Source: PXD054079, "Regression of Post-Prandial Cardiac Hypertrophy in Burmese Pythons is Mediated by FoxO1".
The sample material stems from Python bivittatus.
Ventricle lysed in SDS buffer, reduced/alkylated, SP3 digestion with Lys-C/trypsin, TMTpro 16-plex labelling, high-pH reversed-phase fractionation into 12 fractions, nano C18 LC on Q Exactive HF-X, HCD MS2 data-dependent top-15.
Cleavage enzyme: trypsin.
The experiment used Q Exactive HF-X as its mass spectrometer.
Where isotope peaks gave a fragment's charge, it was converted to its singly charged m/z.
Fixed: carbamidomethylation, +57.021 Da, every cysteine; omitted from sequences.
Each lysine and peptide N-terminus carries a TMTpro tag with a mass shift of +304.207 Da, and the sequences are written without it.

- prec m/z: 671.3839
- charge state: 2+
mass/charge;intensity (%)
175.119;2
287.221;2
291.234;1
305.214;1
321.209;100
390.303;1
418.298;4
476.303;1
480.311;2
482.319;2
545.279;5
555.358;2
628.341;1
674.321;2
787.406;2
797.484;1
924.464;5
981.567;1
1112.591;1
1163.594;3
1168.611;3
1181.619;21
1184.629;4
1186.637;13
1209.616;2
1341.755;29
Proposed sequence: LHLEGQQGR [0.90]
PTMs: only the fixed ones | Elemental formula: C51[13C]7H97N17[15N]2O17 | Mass error: +3.5 ppm | Intensity explained: 26% | Bond coverage: 5 of 8 | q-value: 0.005 | Protein's organism: Python bivittatus | Observed mass: 1340.753 Da | Residues the ladder does not order: G5-G8
Marked peaks:
1341.755	precursor
924.464	y_8
545.279	y_5
418.298	b_1
555.358	b_2
787.406	y_7
175.119	y_1
674.321	y_6
390.303	a_1
305.214	whole tag
797.484	b_4